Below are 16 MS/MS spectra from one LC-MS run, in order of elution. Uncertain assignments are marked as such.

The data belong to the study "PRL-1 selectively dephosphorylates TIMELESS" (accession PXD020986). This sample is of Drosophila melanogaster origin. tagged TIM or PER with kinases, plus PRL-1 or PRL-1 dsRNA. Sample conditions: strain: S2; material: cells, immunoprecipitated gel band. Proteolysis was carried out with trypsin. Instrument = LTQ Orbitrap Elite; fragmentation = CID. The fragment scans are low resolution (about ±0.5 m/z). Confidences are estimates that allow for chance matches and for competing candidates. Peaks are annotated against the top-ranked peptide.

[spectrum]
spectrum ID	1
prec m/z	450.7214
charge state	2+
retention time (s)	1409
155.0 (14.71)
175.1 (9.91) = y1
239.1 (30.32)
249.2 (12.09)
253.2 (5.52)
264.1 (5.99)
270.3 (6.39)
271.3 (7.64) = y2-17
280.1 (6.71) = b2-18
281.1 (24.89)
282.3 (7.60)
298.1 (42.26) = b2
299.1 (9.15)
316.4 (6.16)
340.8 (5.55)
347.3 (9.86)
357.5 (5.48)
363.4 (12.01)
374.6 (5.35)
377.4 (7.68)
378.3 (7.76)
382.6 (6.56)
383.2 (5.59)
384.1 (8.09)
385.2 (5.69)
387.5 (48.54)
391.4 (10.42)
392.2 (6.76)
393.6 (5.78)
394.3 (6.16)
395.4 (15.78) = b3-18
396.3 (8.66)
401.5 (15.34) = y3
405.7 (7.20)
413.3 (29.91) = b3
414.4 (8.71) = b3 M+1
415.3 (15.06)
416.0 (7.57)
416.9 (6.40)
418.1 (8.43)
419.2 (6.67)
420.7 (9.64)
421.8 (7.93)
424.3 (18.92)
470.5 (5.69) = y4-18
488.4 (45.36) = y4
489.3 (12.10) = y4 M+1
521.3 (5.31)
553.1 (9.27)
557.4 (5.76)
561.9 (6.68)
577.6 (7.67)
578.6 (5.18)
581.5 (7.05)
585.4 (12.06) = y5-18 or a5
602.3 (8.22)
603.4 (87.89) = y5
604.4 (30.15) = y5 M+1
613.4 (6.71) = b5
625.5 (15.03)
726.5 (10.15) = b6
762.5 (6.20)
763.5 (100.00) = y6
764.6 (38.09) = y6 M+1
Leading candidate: HC[+57.0215]N[+0.9840]SIIR [confident]
Backbone bonds with an ion: 6 of 6; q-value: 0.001; Measured neutral mass: 899.428 Da

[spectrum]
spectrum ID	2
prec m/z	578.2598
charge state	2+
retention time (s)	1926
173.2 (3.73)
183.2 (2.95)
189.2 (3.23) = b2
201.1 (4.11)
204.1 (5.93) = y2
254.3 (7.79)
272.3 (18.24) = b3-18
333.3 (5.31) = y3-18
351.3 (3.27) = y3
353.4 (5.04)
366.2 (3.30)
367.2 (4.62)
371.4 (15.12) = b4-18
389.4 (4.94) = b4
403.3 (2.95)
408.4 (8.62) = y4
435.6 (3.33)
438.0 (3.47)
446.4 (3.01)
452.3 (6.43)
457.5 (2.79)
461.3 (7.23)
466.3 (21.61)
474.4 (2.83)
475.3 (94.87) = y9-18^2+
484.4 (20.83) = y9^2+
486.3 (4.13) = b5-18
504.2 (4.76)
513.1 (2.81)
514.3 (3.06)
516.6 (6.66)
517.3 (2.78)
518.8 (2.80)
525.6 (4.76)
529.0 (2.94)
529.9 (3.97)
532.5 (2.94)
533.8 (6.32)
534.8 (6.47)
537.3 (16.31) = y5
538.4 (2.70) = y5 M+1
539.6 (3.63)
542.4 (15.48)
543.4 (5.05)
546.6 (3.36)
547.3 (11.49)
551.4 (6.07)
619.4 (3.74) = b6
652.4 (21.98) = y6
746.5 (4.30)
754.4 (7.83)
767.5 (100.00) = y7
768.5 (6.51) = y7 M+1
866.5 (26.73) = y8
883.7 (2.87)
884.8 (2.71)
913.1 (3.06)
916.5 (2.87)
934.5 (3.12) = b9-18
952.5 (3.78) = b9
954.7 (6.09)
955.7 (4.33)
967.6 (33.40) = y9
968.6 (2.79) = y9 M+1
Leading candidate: STTVDDEGFGK [confident]
Backbone bonds with an ion: 8 of 10; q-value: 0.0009; Measured neutral mass: 1154.505 Da

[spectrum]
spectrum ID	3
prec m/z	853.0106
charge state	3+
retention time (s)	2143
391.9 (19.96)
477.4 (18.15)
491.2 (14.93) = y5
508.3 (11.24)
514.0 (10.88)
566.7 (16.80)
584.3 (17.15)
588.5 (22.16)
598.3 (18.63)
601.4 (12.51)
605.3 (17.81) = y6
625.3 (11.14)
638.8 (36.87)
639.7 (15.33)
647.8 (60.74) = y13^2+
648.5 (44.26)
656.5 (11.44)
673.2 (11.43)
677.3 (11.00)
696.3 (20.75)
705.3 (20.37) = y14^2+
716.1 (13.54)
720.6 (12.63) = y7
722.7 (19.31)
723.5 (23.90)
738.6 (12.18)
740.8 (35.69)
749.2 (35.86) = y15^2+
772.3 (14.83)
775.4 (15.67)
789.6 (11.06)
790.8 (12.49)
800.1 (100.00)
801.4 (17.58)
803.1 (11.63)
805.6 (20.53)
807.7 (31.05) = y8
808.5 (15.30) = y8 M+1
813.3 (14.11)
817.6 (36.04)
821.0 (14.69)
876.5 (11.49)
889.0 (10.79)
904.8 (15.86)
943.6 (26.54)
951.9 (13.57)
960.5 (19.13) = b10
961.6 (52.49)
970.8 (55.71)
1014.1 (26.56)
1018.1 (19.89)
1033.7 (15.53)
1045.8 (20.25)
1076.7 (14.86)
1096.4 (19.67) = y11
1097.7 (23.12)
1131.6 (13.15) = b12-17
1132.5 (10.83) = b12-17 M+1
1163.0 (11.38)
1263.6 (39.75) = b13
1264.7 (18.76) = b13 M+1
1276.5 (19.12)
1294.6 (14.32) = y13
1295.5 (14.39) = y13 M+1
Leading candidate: QGSGDSSPMLTSDPTSDSSDNGSN[+0.9840]GR [leaning]; or QGSGDSSPMLTSDPTSDSSDN[+0.9840]GSNGR [doubtful]
The fragments leave the site open.
Measured neutral mass: 2556.010 Da

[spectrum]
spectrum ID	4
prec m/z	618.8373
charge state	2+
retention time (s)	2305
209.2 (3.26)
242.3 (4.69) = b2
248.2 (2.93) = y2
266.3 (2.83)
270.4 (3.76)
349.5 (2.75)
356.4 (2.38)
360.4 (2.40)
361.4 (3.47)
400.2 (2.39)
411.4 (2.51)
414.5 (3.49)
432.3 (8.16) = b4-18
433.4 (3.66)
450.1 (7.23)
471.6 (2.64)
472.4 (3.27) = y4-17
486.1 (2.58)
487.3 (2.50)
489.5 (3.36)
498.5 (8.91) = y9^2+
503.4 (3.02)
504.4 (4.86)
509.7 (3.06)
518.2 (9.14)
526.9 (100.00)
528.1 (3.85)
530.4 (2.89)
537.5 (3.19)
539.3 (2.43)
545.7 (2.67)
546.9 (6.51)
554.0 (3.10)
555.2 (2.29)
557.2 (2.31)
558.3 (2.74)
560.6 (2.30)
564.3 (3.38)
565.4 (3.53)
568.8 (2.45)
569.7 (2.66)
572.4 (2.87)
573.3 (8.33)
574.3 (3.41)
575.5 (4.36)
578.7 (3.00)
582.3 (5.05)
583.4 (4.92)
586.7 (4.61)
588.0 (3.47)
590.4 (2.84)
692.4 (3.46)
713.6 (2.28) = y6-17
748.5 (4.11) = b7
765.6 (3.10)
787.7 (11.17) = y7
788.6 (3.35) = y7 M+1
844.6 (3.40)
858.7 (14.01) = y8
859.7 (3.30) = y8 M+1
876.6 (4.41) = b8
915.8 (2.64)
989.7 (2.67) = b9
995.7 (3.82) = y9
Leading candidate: [+57.0215]-SPHAGQLQLTK [tentative]; or SPH[+57.0215]AGQLQLTK [doubtful]
The fragments leave the site open.
Measured neutral mass: 1235.660 Da

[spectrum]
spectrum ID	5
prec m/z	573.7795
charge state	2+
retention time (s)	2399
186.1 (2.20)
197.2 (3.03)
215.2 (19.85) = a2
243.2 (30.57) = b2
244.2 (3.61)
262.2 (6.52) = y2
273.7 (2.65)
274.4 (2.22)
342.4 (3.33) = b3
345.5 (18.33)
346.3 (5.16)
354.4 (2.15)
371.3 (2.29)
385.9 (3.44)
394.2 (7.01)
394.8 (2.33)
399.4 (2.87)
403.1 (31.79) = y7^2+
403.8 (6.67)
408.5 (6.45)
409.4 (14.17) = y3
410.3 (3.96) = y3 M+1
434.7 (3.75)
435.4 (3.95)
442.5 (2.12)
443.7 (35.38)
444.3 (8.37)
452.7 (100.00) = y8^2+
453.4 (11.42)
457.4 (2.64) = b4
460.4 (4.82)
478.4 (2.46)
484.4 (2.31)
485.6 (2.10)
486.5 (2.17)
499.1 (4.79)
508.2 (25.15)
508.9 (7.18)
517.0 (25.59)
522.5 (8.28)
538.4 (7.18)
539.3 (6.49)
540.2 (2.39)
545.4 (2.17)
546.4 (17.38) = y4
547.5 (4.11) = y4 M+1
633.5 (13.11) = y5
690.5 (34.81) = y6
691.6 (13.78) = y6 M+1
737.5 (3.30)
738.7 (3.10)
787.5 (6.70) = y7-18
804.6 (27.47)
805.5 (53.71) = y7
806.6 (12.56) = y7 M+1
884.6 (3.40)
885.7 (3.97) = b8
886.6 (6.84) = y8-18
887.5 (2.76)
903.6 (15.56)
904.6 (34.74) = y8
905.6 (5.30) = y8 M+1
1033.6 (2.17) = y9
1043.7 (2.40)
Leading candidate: LEVN[+0.9840]GSHFSR [confident]
Backbone bonds with an ion: 8 of 9; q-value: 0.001; Measured neutral mass: 1145.544 Da

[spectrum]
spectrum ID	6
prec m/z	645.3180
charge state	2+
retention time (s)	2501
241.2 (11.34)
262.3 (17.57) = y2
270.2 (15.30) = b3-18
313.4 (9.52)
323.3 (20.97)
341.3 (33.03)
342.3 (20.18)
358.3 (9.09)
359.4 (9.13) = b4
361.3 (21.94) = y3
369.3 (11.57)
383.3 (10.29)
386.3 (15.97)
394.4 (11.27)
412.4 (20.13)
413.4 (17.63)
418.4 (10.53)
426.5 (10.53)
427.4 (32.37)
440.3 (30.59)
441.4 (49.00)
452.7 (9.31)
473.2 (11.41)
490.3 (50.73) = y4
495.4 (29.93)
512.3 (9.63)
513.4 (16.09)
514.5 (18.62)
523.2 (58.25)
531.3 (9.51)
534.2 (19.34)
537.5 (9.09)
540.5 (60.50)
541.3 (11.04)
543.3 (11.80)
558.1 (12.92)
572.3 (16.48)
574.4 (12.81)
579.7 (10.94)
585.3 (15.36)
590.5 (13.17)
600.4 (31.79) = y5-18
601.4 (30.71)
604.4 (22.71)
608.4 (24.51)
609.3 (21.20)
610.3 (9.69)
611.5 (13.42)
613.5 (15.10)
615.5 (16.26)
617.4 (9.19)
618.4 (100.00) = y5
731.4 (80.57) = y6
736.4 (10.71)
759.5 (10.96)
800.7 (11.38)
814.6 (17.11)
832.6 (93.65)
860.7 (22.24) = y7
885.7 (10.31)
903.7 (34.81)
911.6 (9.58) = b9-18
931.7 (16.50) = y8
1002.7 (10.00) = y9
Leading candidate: EGTAAT[+27.9949]LQEVSR [doubtful]; or EGT[+27.9949]AATLQEVSR [doubtful]; or [+27.9949]-EGTAATLQEVSR [doubtful]
The fragments leave the site open.
Measured neutral mass: 1288.621 Da

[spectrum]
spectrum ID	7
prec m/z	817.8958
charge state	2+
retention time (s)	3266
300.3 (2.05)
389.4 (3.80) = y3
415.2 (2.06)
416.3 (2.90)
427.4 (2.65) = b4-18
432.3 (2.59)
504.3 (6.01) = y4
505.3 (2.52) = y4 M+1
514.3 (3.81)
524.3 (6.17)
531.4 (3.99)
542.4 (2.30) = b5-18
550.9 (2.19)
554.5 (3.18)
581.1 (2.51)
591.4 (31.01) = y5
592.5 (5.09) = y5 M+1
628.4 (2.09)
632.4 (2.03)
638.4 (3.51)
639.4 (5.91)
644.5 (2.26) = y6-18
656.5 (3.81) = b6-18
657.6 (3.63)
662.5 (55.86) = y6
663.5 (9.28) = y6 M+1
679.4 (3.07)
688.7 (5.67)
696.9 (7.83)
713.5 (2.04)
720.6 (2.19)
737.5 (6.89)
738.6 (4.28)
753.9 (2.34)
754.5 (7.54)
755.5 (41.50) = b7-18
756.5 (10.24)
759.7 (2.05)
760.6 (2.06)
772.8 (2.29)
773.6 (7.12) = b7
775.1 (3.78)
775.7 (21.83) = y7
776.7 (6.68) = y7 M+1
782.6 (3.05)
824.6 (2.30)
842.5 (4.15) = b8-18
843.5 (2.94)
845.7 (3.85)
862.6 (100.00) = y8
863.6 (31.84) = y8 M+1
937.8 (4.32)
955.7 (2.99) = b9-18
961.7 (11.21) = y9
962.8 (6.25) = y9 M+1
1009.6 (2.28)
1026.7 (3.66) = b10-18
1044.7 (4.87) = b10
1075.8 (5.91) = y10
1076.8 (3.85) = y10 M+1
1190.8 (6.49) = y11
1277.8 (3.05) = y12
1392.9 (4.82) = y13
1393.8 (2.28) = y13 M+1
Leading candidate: ELN[+0.9840]SDNVSLASDLTR [confident]
Backbone bonds with an ion: 11 of 14; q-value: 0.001; Measured neutral mass: 1633.777 Da

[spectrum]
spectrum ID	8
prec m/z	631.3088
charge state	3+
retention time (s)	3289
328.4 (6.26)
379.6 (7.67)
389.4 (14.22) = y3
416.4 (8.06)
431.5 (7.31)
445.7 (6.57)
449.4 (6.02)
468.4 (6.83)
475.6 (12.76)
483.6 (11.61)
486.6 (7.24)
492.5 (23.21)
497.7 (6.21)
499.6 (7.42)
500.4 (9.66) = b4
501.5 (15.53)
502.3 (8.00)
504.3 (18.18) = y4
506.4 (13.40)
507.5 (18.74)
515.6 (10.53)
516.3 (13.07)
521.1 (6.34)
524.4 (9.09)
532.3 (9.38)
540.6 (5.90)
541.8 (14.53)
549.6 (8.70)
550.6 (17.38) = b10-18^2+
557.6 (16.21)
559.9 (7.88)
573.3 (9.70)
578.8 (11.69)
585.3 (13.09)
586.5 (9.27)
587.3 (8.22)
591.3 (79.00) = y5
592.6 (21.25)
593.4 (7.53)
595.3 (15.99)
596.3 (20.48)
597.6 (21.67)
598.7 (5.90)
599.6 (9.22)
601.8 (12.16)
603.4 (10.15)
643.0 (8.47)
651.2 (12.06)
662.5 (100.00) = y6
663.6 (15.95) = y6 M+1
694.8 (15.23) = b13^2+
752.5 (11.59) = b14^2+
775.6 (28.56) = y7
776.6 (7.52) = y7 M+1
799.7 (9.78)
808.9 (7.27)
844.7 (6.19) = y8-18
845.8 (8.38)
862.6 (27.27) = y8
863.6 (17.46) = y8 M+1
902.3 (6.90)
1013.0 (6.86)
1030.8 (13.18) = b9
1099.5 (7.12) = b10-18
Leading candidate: EKELNSDN[+0.9840]VSLASDLTR [tentative]; or EKELN[+0.9840]SDNVSLASDLTR [tentative]
The fragments leave the site open.
Measured neutral mass: 1890.905 Da

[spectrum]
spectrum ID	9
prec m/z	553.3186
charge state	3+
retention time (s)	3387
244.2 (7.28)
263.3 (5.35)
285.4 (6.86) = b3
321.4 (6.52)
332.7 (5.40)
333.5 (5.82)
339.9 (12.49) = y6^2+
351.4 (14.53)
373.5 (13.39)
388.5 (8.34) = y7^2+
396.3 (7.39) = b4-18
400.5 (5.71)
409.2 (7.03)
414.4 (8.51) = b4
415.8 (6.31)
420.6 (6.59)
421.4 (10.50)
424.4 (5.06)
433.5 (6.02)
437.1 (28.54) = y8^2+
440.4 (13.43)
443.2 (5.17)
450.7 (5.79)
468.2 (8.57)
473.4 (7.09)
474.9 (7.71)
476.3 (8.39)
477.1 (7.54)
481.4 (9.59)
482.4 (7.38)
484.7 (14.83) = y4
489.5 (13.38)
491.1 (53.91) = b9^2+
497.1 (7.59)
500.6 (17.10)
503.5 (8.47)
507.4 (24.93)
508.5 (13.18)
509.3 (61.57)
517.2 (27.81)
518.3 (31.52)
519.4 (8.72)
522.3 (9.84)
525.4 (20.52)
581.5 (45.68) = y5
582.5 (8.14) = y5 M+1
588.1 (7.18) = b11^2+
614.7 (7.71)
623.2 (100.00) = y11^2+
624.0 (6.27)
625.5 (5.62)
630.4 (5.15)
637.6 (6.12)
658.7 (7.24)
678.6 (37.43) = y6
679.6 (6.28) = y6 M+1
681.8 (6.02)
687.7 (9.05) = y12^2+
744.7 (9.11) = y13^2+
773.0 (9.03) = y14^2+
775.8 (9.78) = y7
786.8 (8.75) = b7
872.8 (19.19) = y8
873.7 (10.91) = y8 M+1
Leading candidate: LGNEPFKPPPPLPVR [confident]
Backbone bonds with an ion: 9 of 14; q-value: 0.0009; Measured neutral mass: 1656.934 Da

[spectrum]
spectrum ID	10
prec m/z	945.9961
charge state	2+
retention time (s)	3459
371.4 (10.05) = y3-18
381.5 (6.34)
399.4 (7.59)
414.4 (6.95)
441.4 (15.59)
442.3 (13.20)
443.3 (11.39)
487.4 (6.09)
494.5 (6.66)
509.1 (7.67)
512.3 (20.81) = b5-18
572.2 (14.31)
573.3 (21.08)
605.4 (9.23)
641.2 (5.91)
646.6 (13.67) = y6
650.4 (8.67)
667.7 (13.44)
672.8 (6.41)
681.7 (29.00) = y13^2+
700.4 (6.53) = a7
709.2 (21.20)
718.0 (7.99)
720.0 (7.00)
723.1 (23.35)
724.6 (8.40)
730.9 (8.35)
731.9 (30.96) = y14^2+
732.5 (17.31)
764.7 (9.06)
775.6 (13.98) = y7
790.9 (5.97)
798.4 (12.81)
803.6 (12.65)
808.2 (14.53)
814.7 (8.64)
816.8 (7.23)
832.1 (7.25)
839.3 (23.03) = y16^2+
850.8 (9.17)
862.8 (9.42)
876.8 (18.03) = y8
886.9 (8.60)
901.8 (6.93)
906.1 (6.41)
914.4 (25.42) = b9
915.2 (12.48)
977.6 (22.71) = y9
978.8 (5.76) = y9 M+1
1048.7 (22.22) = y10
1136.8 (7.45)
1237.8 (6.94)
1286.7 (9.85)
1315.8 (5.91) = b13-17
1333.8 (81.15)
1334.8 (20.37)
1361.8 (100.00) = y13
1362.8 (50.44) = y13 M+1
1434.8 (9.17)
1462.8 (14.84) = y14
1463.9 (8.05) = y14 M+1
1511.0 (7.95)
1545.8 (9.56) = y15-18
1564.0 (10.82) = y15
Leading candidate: TLLTTPTS[+27.9949]ATTESGIEIK [tentative]; or TLLTTPT[+27.9949]SATTESGIEIK [doubtful]; or TLLTT[+27.9949]PTSATTESGIEIK [doubtful]; or TLLT[+27.9949]TPTSATTESGIEIK [doubtful]
The fragments leave the site open.
Measured neutral mass: 1889.978 Da

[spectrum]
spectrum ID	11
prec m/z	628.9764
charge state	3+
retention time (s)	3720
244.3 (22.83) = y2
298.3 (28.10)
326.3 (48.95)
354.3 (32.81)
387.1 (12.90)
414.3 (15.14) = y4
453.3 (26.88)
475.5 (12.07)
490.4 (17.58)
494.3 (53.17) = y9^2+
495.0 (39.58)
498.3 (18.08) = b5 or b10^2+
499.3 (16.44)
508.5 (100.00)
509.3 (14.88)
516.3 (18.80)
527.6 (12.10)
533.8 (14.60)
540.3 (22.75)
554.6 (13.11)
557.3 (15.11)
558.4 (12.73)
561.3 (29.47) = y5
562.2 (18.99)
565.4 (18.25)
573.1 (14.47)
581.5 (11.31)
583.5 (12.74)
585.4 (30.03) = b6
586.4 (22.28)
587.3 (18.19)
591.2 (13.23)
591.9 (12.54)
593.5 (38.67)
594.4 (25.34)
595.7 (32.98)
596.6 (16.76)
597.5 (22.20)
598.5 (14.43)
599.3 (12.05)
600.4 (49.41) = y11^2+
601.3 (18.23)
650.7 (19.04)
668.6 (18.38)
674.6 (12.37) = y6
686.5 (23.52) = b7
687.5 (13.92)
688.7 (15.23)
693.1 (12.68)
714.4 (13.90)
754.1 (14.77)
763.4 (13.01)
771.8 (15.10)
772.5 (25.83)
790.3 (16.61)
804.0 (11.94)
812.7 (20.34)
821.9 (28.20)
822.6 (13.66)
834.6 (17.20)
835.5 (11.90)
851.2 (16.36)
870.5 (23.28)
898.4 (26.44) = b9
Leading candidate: AHAM[+15.9949]ASTPS[+27.9949]PSEIFAVPK [tentative]; or AHAM[+15.9949]ASTPSPS[+27.9949]EIFAVPK [doubtful]; or AHAM[+15.9949]AST[+27.9949]PSPSEIFAVPK [doubtful]
The fragments leave the site open.
Measured neutral mass: 1883.907 Da

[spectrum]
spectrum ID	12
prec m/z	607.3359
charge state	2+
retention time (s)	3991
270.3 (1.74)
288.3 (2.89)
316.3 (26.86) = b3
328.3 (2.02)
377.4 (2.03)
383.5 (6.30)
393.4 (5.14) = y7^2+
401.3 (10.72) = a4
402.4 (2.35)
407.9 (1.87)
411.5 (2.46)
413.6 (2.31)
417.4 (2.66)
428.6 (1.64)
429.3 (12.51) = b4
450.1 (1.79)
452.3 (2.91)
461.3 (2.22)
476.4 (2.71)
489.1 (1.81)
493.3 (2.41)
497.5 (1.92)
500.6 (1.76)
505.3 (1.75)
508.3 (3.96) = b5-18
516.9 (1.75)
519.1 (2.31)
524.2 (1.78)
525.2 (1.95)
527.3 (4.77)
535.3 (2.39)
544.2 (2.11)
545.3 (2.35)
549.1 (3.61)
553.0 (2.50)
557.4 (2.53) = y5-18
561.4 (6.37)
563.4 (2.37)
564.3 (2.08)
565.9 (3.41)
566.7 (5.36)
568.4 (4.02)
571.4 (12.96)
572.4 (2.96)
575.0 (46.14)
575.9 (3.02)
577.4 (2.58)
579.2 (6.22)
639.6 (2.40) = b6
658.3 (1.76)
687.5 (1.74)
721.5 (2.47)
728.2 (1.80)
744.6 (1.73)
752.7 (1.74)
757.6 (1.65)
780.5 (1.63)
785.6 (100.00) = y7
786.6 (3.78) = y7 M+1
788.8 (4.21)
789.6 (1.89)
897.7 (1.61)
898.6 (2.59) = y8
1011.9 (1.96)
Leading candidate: SDLIPLLEN[+0.9840]AK [leaning]
Measured neutral mass: 1212.657 Da

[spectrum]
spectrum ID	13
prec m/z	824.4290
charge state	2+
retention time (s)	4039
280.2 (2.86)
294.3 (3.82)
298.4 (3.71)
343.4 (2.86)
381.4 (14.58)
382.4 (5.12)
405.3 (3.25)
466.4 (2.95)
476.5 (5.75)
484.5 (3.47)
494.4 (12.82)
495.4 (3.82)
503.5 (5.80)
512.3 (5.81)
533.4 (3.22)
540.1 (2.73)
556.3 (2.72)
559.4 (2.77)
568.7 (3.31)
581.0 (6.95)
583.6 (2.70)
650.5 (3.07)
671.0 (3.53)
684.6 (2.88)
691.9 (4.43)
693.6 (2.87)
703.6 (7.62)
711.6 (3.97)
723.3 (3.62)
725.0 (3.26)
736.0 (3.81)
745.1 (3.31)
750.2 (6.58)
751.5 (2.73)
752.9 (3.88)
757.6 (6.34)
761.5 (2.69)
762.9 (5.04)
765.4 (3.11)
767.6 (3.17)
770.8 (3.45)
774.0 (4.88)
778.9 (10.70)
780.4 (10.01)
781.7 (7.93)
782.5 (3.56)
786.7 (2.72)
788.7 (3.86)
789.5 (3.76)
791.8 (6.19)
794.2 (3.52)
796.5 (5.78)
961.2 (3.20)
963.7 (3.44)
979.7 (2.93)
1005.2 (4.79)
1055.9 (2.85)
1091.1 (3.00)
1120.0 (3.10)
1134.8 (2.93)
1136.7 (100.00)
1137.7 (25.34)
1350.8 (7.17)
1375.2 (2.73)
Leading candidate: no confident match
Measured neutral mass: 1646.843 Da

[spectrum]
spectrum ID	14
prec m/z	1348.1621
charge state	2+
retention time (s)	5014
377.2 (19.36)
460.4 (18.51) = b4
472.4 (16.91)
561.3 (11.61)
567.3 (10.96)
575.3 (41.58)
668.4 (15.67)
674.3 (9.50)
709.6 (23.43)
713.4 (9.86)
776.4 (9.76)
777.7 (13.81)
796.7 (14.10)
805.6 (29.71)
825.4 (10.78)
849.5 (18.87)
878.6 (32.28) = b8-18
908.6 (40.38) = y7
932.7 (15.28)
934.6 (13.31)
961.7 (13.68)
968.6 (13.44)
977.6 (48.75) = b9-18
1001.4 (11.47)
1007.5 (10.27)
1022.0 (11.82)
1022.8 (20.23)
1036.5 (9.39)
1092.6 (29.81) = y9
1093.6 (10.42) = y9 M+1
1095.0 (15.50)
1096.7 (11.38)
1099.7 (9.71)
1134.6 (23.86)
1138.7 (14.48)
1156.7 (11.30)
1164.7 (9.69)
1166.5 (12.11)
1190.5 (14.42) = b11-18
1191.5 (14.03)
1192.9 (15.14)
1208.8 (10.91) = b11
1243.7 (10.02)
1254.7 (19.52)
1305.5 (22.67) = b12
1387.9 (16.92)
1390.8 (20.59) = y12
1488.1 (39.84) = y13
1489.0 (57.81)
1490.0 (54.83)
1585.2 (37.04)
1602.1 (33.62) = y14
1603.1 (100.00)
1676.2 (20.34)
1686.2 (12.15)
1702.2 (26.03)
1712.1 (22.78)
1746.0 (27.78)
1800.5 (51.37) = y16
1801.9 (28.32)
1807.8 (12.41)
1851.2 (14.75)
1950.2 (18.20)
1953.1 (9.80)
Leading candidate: GC[+57.0215]LEGDTYVVNPNALAILEEINYK [tentative]
Measured neutral mass: 2694.310 Da

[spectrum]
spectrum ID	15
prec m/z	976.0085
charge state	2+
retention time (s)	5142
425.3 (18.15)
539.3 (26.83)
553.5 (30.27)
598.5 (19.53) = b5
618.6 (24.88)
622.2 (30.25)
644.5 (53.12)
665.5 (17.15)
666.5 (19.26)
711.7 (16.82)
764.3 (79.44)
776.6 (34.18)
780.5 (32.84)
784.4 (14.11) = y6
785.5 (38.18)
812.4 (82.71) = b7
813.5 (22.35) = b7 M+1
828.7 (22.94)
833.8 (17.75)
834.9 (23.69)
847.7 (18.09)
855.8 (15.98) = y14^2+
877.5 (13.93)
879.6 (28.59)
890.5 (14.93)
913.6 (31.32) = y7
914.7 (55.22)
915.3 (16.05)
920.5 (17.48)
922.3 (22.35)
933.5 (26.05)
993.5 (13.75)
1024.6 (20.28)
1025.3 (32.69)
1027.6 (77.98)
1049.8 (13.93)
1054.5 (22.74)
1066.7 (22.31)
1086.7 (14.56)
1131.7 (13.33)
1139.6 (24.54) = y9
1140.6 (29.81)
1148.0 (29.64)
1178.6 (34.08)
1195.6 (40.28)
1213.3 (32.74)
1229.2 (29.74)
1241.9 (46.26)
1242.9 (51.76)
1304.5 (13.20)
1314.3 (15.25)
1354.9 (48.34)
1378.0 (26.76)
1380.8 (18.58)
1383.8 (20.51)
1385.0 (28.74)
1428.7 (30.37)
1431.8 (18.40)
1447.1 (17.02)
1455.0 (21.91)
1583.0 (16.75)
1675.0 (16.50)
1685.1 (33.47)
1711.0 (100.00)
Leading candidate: LQQDIITLLEYDDLMK [doubtful]
Measured neutral mass: 1950.002 Da

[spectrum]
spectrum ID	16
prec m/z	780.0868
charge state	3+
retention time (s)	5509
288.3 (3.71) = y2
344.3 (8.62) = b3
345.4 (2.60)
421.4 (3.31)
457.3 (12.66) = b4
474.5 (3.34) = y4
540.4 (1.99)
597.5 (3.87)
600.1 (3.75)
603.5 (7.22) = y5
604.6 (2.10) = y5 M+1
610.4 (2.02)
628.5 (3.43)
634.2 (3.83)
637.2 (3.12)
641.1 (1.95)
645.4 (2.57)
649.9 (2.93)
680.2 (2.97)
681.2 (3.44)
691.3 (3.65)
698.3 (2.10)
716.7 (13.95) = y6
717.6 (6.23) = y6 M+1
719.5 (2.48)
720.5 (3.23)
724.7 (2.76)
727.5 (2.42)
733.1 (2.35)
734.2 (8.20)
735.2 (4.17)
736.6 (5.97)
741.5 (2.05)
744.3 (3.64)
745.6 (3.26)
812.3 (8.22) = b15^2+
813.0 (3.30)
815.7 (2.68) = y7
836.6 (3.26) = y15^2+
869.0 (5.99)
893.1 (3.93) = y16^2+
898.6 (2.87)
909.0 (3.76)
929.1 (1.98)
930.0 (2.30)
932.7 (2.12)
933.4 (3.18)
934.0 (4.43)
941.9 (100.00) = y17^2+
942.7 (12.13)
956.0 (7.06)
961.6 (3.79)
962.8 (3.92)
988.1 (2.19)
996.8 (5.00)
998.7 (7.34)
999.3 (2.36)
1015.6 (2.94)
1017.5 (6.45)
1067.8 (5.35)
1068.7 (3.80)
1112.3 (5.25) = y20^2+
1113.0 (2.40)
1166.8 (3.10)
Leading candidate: S[+27.9949]DLIPLLENAKDDAVLESVIR [tentative]; or [+27.9949]-SDLIPLLENAKDDAVLESVIR [doubtful]
The fragments leave the site open.
Measured neutral mass: 2337.239 Da